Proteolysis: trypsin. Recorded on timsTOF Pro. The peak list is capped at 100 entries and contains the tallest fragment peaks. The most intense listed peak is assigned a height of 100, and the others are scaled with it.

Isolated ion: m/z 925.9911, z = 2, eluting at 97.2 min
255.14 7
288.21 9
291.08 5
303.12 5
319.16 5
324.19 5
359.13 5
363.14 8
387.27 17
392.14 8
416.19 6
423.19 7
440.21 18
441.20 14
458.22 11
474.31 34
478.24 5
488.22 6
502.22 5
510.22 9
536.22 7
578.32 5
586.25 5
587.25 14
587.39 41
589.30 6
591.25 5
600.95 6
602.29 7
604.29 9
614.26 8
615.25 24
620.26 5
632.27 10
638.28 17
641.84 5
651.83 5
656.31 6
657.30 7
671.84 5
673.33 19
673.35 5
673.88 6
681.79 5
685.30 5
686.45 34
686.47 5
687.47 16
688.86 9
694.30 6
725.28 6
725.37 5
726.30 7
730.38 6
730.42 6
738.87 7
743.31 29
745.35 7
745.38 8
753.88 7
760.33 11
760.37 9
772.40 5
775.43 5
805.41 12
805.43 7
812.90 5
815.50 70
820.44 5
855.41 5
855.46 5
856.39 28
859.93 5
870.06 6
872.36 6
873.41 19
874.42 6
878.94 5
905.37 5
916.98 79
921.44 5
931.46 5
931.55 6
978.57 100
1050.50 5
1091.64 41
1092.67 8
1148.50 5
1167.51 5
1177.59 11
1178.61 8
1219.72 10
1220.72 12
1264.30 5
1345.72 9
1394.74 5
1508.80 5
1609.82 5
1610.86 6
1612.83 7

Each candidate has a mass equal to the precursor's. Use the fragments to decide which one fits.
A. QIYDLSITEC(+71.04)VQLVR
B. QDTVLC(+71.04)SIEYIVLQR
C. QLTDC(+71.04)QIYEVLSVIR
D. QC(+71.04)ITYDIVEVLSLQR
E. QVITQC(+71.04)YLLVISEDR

Option C, QLTDC(+71.04)QIYEVLSVIR. Series b and y, matched ions: 3 for A, 1 for B, 16 for C, 1 for D and 0 for E.

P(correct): 99%
Matched peaks:
y8	978.57
precursor-H2O^2+	916.98
y7	815.50
y5	587.39
y9	1091.64
y4	474.31
y6	686.45
b6-NH3	743.31
b7-NH3	856.39
b5-NH3	615.25
b7	873.41
b4-H2O	440.21
y3	387.27
b4-NH3	441.20
y13^2+	805.41
y10 iso1	1220.72
b4	458.22
b6	760.33
y10	1219.72
b5	632.27
y11-NH3^2+	688.86
y2	288.21
b5-H2O	614.26
internal-C(+71.04)QI	416.19
b9-NH3	1148.50
b7-H2O	855.41
y13	1609.82
y12	1508.80